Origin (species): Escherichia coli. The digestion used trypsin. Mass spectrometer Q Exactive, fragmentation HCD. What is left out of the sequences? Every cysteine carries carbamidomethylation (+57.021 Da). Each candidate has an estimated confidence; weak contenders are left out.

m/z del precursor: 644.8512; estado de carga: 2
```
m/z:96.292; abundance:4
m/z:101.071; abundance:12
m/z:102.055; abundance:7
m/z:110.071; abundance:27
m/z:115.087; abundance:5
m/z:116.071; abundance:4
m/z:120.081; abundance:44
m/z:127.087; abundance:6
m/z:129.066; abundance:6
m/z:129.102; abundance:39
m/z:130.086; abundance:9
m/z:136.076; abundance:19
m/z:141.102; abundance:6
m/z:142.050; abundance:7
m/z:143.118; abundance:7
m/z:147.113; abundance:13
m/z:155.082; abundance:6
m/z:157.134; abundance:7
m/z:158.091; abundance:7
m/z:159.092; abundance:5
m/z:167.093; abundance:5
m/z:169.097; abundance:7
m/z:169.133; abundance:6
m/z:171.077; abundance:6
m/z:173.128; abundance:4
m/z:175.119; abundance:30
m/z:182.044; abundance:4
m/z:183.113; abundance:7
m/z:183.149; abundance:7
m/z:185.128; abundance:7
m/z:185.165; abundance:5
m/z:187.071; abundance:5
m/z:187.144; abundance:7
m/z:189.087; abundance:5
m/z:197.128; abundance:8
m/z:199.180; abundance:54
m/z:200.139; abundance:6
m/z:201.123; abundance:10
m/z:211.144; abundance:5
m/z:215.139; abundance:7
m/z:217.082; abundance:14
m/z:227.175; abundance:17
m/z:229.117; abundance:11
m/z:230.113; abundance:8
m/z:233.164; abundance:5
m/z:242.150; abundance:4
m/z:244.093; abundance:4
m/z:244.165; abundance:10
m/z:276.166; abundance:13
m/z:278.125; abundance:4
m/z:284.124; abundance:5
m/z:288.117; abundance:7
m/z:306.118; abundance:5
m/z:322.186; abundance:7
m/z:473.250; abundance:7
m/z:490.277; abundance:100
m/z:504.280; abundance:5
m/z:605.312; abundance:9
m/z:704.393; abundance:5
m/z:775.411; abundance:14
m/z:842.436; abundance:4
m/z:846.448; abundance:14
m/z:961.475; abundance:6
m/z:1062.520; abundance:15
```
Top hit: LITDAGIDPAFR
Assignment confidence: very high
Share of listed intensity explained: 59%; Bonds covered: 7 of 11; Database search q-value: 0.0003; Protein match: Glucitol operon repressor (srlR, P15082); Position in protein: 228-239; Protein's organism: Escherichia coli; Order not shown by the fragments: G6-D8, P9-A10
Peak annotations: int. AG-CO = 101.071 | Imm-F = 120.081 | int. AG = 129.066 | int. PA-CO = 141.102 | y1-NH3 = 158.091 | int. PA = 169.097 | y1 = 175.119 | int. DA = 187.071 | int. IT-CO = 187.144 | int. TD-CO = 189.087 | int. IT-H2O = 197.128 | a2 = 199.180 | int. ID-CO = 201.123 | int. IT = 215.139 | int. TD = 217.082 | b2 = 227.175 | int. ID = 229.117 | int. AGI = 242.150 | int. DAG = 244.093 | int. DPA = 284.124 | int. TDA = 288.117 | y2 = 322.186 | y4-NH3 = 473.250 | y4 = 490.277 | y7 = 775.411 | y8 = 846.448 | y9 = 961.475 | y10 = 1062.520